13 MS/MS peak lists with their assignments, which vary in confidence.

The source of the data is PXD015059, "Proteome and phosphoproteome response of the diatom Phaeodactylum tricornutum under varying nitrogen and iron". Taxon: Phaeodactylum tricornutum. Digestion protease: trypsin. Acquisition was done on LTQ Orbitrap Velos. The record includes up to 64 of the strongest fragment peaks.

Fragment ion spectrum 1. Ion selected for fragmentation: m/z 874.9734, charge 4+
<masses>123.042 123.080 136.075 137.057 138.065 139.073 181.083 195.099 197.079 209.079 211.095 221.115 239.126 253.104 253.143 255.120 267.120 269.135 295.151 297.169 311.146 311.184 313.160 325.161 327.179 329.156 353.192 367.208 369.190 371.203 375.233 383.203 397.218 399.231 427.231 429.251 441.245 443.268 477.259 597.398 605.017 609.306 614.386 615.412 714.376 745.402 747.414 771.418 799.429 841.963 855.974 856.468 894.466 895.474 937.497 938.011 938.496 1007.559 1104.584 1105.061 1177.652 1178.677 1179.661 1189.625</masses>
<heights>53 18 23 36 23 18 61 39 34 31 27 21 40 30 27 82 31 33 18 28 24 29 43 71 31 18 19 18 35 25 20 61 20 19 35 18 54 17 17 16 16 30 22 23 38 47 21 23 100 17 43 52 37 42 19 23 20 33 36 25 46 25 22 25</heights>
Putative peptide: [+304.2054]-GDFHVLEDPLIGIYFADIGILFSDVASIR
Match probability: 90%
Next best: none in contention
Measured neutral mass: 3495.864 Da
Peak labels: 799.429 b12 2+ | 856.468 b13 2+ isotope | 1177.652 y11 | 855.974 b13 2+ | 895.474 y8 isotope | 714.376 b10 2+ | 894.466 y8 | 1007.559 y9 | 609.306 b8 2+ | 1189.625 y22-NH3 2+ | 136.075 immonium Y | 375.233 y3 | 937.497 b14 2+ | 429.251 y4-NH3 | 477.259 b2

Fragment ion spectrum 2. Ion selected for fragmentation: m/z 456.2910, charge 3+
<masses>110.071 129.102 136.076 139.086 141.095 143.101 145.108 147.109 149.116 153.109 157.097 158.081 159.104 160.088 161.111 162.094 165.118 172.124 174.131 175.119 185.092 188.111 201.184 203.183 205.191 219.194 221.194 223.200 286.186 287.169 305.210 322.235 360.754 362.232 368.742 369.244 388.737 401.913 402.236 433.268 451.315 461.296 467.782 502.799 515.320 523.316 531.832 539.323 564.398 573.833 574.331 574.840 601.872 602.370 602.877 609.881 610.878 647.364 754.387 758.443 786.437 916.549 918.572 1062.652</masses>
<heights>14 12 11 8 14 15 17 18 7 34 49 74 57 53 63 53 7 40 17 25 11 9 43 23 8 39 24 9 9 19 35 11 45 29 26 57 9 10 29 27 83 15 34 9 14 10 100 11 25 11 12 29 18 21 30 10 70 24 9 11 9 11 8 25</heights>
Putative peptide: [+304.2054]-GAVDRLK[+304.2054]
Match probability: 75%
Next best: anything else 25%
Measured neutral mass: 1365.851 Da
Peak labels: 451.315 y1 | 360.754 y3 2+ | 305.210 whole tag | 402.236 b5 2+ | 362.232 b1 | 433.268 b2 | 564.398 y2 | 647.364 b4 | 916.549 b6 | 786.437 b5-NH3

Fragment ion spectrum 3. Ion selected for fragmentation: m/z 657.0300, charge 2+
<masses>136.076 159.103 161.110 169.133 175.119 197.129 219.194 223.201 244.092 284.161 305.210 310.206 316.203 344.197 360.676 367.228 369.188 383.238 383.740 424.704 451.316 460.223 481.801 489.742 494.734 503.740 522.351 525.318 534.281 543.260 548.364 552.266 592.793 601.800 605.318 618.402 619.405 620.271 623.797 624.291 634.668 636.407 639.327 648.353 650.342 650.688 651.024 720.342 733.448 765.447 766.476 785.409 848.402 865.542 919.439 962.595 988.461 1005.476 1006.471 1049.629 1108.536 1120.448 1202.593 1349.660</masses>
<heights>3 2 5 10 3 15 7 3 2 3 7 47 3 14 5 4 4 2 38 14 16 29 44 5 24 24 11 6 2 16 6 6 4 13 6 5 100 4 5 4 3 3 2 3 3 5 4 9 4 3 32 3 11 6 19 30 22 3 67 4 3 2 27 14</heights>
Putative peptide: unidentified
Measured neutral mass: 1312.045 Da

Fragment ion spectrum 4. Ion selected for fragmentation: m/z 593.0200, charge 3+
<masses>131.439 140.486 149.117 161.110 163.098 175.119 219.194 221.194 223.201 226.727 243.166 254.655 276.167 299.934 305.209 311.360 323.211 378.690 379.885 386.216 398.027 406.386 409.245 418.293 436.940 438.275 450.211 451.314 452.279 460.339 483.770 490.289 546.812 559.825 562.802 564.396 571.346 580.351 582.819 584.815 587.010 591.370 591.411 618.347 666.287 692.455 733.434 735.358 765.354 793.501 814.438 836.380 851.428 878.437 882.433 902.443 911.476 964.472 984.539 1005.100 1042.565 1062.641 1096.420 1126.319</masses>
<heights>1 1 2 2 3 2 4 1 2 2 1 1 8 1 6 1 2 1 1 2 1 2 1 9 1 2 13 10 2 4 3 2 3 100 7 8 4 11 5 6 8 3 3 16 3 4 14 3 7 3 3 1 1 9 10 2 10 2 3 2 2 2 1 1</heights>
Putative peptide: [+304.2054]-GQQPPTATGALK[+304.2054]
Match probability: 85%
Next best: anything else 15%
Measured neutral mass: 1776.038 Da
Peak labels: 618.347 b3 | 580.351 y9 2+ | 451.314 y1 | 587.010 precursor-H2O 3+ | 564.396 y2 | 305.209 whole tag | 571.346 y9-H2O 2+ | 692.455 y4 | 793.501 y5 | 984.539 b7 | 1062.641 y8 | 490.289 b2

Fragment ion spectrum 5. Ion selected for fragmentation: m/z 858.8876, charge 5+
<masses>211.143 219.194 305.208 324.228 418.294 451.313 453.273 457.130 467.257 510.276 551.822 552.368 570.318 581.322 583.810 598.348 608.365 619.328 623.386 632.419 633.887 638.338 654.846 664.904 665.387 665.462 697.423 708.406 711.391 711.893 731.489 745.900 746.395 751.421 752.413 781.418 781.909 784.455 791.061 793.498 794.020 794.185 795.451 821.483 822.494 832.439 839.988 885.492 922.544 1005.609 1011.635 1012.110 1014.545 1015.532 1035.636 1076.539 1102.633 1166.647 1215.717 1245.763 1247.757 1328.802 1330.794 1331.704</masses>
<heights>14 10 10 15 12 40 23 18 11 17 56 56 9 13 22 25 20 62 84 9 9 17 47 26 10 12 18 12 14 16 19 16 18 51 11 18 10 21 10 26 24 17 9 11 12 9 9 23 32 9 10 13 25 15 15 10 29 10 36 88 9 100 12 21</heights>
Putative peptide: no peptide assigned
Measured neutral mass: 4289.402 Da

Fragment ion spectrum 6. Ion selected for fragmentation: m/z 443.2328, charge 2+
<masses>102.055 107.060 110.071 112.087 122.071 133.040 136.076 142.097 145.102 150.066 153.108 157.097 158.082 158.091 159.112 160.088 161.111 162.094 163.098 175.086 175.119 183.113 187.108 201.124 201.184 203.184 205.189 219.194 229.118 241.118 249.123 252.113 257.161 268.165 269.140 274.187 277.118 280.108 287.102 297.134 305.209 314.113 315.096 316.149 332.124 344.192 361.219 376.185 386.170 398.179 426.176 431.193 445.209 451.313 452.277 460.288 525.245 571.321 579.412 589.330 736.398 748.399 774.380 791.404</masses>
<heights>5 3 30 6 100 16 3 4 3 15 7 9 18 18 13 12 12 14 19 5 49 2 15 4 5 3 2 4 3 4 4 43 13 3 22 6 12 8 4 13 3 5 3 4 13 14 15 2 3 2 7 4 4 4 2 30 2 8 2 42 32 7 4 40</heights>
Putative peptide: [+42.0106]-TMLHSVR
Match probability: 25%
Next best: anything else 75%
Measured neutral mass: 884.451 Da
Peak labels: 175.119 y1 | 110.071 immonium H | 158.091 y1-NH3 | 361.219 y3 | 344.192 y3-NH3 | 257.161 y2-NH3 | 274.187 y2 | 112.087 immonium R-NH3 | 525.245 b4

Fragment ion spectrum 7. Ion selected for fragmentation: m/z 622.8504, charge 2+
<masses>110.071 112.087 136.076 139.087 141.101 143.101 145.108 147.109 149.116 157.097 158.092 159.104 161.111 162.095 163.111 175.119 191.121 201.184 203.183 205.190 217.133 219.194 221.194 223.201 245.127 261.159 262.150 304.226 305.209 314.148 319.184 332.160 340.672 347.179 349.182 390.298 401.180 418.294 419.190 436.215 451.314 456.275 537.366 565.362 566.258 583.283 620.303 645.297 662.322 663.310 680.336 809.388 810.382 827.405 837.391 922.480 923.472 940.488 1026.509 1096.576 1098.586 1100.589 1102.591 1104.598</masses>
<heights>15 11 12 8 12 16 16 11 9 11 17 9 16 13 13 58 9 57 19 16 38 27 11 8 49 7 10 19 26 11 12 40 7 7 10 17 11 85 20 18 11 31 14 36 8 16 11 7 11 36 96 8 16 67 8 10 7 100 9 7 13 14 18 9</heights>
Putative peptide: [+304.2054]-LFPFSSSR
Match probability: 98%
Next best: none in contention
Measured neutral mass: 1243.686 Da
Peak labels: 680.336 y6 | 418.294 b1 | 827.405 y7 | 175.119 y1 | 245.127 y2-NH3 | 332.160 y3-NH3 | 663.310 y6-NH3 | 565.362 b2 | 419.190 y4-NH3 | 436.215 y4 | 390.298 a1 | 158.092 y1-NH3 | 583.283 y5 | 810.382 y7-NH3 | 537.366 a2 | 112.087 immonium R-NH3 | 662.322 y6-H2O | 349.182 y3 | 262.150 y2 | 566.258 y5-NH3 | 809.388 y7-H2O | 340.672 y6 2+

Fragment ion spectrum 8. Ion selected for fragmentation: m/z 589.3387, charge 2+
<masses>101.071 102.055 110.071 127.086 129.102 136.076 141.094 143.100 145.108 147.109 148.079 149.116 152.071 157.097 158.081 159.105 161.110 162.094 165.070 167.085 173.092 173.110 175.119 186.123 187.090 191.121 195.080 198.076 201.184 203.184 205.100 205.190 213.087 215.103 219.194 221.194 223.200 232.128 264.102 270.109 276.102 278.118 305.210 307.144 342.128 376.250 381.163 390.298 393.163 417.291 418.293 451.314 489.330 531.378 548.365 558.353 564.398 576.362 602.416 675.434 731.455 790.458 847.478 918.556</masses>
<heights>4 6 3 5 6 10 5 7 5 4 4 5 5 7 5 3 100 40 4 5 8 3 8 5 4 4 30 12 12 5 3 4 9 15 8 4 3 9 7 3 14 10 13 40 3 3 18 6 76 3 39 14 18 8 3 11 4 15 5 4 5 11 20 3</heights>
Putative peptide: [+304.2054]-IASVDGVNV
Match probability: 90%
Next best: none in contention
Measured neutral mass: 1176.663 Da
Peak labels: 418.293 b1 | 847.478 b6 | 489.330 b2 | 215.103 y2-NH3 | 576.362 b3 | 305.210 whole tag | 558.353 b3-H2O | 790.458 b5 | 232.128 y2 | 390.298 a1 | 675.434 b4 | 548.365 a3

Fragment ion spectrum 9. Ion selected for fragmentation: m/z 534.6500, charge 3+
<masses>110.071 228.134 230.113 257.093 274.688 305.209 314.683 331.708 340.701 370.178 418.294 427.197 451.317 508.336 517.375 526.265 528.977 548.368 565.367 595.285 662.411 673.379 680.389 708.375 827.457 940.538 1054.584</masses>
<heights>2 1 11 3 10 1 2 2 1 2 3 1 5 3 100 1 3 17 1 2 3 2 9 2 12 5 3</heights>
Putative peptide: [+304.2054]-LFDFARPK[+304.2054]
Match probability: 80%
Next best: anything else 20%
Measured neutral mass: 1600.928 Da
Peak labels: 548.368 y2 | 827.457 b4 | 274.688 y2 2+ | 680.389 b3 | 451.317 y1 | 418.294 b1 | 528.977 precursor-NH3 3+ | 1054.584 b6 | 565.367 b2 | 305.209 whole tag

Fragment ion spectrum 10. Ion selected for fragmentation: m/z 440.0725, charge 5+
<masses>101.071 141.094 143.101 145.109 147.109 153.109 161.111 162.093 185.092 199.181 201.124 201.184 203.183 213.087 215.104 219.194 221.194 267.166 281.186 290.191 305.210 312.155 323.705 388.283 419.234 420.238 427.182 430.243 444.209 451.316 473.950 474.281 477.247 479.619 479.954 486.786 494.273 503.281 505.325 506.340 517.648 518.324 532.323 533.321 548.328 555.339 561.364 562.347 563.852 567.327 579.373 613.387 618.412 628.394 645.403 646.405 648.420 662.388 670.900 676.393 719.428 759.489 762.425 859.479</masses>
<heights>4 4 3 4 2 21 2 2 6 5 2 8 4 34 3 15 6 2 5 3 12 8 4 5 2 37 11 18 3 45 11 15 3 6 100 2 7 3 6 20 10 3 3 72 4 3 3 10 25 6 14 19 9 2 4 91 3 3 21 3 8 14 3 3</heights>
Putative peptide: [+304.2054]-EVLLGGLRSSSLTQK[+304.2054]
Match probability: 70%
Next best: anything else 30%
Measured neutral mass: 2195.326 Da
Peak labels: 479.954 y11 3+ | 646.405 b3 | 533.321 b2 | 451.316 y1 | 579.373 y2 | 759.489 b4 | 305.210 whole tag | 517.648 y12 3+ | 562.347 y2-NH3 | 618.412 a3 | 719.428 y11 2+ | 505.325 a2 | 101.071 immonium Q | 555.339 y13 3+ | 561.364 y2-H2O | 662.388 y9 2+ | 290.191 y2 2+ | 201.124 SL internal | 628.394 b3-H2O

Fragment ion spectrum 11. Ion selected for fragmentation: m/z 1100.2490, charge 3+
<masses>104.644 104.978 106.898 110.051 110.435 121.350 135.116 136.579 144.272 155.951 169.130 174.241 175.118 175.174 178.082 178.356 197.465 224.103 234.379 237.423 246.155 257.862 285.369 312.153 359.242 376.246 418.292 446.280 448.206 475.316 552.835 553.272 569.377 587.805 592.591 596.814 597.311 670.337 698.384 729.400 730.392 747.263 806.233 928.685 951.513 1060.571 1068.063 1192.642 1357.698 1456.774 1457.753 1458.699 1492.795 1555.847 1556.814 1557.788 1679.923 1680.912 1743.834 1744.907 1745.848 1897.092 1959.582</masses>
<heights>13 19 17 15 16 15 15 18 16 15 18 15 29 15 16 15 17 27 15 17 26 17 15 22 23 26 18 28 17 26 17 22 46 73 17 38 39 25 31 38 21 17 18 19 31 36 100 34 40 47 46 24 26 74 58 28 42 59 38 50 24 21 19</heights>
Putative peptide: [+304.2054]-AVSELM[+15.9949]GTTFVVPVDASTLAM[+15.9949]LC[+57.0215]PILAR
Match probability: 90%
Next best: none in contention
Measured neutral mass: 3297.725 Da
Peak labels: 1555.847 b12 | 1680.912 y16-CH4SO isotope | 1456.774 b11 | 569.377 y5 | 1679.923 y16-CH4SO | 1357.698 b10 | 729.400 y6 | 1060.571 y9 | 1192.642 b9-H2O | 951.513 b6 | 175.118 y1 | 246.155 y2 | 475.316 b2 | 376.246 b1 | 359.242 y3 | 312.153 PVD internal

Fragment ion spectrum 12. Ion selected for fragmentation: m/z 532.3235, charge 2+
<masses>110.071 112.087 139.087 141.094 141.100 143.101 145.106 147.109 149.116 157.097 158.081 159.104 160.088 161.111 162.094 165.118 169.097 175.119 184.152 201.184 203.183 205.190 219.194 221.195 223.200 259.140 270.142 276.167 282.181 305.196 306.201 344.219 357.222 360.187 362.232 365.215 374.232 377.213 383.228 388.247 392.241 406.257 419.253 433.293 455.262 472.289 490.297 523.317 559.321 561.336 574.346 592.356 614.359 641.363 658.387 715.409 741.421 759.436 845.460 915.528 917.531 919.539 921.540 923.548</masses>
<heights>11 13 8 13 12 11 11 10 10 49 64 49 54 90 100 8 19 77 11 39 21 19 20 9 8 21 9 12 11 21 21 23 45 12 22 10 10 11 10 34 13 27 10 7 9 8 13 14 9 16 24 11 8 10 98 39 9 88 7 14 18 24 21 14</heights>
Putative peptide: [+304.2054]-SISPVTR
Match probability: 65%
Next best: anything else 35%
Measured neutral mass: 1062.632 Da
Peak labels: 175.119 y1 | 357.222 y3-H2O | 574.346 b3-H2O | 259.140 y2-NH3 | 523.317 precursor-H2O 2+ | 112.087 immonium R-NH3 | 392.241 b1 | 276.167 y2 | 592.356 b3 | 455.262 y4-NH3 | 559.321 y5 | 472.289 y4

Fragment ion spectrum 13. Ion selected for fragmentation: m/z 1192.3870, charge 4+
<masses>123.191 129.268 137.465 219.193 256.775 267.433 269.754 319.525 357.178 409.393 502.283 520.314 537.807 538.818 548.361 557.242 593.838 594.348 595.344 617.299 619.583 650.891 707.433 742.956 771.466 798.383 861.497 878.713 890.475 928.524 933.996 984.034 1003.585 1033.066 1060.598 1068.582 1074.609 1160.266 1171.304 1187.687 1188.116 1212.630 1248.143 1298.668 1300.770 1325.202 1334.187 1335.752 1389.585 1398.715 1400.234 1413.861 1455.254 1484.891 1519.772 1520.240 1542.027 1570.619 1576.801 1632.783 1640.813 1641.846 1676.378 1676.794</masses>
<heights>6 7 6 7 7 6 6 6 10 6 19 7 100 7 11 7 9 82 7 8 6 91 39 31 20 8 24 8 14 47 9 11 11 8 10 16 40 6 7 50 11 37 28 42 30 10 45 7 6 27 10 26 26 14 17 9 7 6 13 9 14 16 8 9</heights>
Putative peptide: no peptide assigned
Measured neutral mass: 4765.519 Da